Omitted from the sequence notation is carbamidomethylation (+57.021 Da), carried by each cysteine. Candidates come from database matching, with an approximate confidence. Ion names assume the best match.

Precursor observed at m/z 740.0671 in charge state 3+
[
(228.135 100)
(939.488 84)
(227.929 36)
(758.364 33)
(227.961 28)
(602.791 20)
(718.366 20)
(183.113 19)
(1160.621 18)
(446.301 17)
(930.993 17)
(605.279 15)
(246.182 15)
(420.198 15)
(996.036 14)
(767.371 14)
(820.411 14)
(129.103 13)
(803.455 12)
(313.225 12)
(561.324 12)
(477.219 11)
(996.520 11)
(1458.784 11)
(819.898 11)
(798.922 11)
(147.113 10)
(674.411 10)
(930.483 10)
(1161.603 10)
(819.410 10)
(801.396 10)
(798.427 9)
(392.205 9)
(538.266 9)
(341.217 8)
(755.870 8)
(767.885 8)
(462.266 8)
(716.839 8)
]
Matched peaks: 147.11 (y1), 246.18 (y2), 446.30 (y4), 561.32 (y5), 674.41 (y6), 803.46 (y7), 1160.62 (y10), 1458.78 (y13), 798.43 (y14++), 939.49 (y17++), 996.04 (y18++), 228.14 (b3), 341.22 (b4), 129.10 (y1-H2O), 930.48 (y17-H2O++), 313.23 (a4), 420.20 (internal PGQH), 477.22 (internal PGQHG), 605.28 (internal PGQHGQ), 798.92 (y14++ isotope)
Ranking:
  GAVIPGQHGQITQQELDTVVK [very high, 99%]
Elemental formula: C96H160N28O32; Precursor mass error: +1.9 ppm; Intensity explained: 57%; Bond coverage: 11 of 20; Protein: Protein ERGIC-53 (LMAN1, A0A0P6JIH3); Protein positions: 382-402; Species: Heterocephalus glaber; Stretches of unproven order: G1-V3, P5-Q7, G9-I11, T12-Q14, T18-V19

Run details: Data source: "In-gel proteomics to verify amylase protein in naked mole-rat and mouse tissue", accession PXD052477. The study's record names Mus musculus and Heterocephalus glaber. The sample: extract: in-gel tryptic digest. For digestion, trypsin was used. Acquisition details: instrument Orbitrap Exploris 480, fragmentation HCD.